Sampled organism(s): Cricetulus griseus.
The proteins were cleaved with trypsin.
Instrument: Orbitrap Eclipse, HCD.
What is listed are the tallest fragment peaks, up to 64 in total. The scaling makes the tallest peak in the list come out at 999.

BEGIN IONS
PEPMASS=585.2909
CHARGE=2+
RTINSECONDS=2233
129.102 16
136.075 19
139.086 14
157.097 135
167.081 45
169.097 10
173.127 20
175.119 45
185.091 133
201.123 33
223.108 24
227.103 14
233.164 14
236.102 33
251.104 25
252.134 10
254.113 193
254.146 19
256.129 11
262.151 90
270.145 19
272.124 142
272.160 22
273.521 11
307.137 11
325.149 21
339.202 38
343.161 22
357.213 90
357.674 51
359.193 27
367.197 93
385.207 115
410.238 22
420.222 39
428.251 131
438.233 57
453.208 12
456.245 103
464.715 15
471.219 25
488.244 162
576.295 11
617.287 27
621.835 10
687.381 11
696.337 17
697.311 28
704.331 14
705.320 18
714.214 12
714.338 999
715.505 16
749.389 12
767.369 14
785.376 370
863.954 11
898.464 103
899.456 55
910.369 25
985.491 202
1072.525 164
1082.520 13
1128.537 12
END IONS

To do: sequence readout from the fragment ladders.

The 2+ precursor ion, m/z 585.2909, has neutral mass 1168.567 Da.

The y series goes from the C-terminus, and its starting value is water plus a proton (19.018):
y1 175.119: +156.101 = R
y2 262.151: +87.032 = S
y4 488.244: +226.093 = a gap (could be E + P, in either order)
y5 617.287: +129.043 = E
y6 714.338: +97.051 = P
y7 785.376: +71.038 = A
y8 898.464: +113.088 = L/I
y9 985.491: +87.027 = S
y10 1072.525: +87.034 = S
Gap between the last y ion and the whole peptide (MH+): 97.05 = P

We read the b series from the N-terminus, starting from a proton (1.007):
b2 185.091: +184.084 = a gap (could be P + S, in either order)
b3 272.124: +87.033 = S
b4 385.207: +113.083 = L/I
b5 456.245: +71.038 = A

Putting the steps together: PSSLAPE{226.093}SR. This is not a full sequence. L = Leu or Ile.

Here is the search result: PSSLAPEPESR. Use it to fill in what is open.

226.093 Da is PE, whose residues add up to 226.095.
Total: 1168.572 Da calculated, 1168.567 Da from the precursor.

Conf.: 99%
Fragment ions:
157.097,a2
167.081,b2-H2O
169.097,int AP
173.127,int SL-CO
175.119,y1
185.091,b2
201.123,int SL
227.103,int PE
254.113,b3-H2O
262.151,y2
272.124,b3
272.160,int SLA
357.213,a4
357.674,y6^2
359.193,int SSLA
367.197,b4-H2O
385.207,b4
428.251,a5
438.233,b5-H2O
456.245,b5
471.219,y4-NH3
488.244,y4
617.287,y5
697.311,y6-NH3
714.338,y6
767.369,y7-H2O
785.376,y7
898.464,y8
985.491,y9
1072.525,y10